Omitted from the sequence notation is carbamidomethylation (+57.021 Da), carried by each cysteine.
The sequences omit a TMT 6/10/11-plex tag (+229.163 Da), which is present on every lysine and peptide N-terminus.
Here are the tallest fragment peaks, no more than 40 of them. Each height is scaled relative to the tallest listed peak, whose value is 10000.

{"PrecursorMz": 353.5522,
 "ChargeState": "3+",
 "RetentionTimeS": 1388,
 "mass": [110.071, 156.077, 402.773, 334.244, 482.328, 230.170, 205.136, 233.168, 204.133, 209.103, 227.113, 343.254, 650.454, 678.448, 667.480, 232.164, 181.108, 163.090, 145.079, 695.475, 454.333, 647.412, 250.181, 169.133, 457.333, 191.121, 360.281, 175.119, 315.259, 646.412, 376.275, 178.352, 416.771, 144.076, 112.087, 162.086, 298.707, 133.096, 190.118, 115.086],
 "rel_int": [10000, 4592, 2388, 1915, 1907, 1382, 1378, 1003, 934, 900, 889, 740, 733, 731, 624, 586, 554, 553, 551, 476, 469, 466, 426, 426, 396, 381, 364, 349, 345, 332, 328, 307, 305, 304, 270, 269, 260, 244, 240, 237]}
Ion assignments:
156.08 y1 +H
227.11 y2 +A
343.25 b1 +L
250.18 b2^2 +R
298.71 b3^2 +P
695.48 b4 +V
416.77 b5^2 +H
209.10 y2-H2O
482.33 b2-NH3
678.45 b4-NH3
315.26 a1
667.48 a4
110.07 immonium H
112.09 immonium R-NH3
230.17 cleaved tag
Assignment: LRPVHAH
Estimated confidence: 0.99
Error: -0.0 ppm; Share of listed intensity explained: 60%; Backbone bonds with an ion: 6 of 6; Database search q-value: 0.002; Observed mass: 1057.635 Da; Specificity: one end was not made by the enzyme; Order not shown by the fragments: none

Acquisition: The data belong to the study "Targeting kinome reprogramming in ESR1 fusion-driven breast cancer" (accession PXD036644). The study covers Homo sapiens and Mus musculus. The sample: material: patient-derived xenograft tumor; clinical group: ER-positive breast cancer; fraction: 04. Proteolytic enzyme: trypsin. For these measurements the instrument was LTQ Orbitrap and fragmentation was done by HCD.